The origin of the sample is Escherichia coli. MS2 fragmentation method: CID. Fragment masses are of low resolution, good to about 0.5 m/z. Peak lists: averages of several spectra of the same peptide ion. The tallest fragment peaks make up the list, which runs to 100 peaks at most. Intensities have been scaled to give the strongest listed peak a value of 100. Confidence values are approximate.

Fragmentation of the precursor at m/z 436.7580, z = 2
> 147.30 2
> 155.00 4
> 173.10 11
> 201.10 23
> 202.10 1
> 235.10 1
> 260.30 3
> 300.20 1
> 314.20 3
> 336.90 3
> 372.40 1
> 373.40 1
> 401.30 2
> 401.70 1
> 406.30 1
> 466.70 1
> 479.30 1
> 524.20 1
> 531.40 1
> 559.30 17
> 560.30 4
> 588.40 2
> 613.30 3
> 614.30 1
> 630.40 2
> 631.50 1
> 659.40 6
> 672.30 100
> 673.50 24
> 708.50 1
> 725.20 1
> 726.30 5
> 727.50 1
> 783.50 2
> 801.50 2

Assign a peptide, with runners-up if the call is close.
AELEGIIK
ID confidence: 98%
Lower-ranked matches: none found

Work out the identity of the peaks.
a2	173.10
b2	201.10
y2	260.30
b3	314.20
y6++	336.90
y7++	401.30
y5	559.30
y5 isotope	560.30
b6	613.30
b6 isotope	614.30
y6	672.30
b7	726.30